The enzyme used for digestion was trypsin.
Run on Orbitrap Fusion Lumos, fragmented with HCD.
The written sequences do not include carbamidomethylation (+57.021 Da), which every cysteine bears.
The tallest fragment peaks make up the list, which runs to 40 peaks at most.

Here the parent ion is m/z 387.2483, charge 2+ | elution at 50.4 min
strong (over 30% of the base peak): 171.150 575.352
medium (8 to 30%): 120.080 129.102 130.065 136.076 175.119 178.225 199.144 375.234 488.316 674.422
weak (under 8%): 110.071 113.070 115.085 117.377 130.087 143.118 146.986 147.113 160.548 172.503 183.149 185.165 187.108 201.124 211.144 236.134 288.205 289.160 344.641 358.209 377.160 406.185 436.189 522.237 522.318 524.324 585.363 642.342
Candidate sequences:
1) VVSISLR, confident
Precursor error: +1.8 ppm
Intensity explained: 56%
Bonds covered: 6 of 6
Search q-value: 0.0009
Observed mass: 772.482 Da
Residues the ladder does not order: none
Marked peaks: 175.119 y1; 288.205 y2; 375.234 y3; 488.316 y4; 575.352 y5; 674.422 y6; 199.144 b2; 358.209 y3-NH3; 171.150 a2; 187.108 internal-VS; 201.124 internal-SI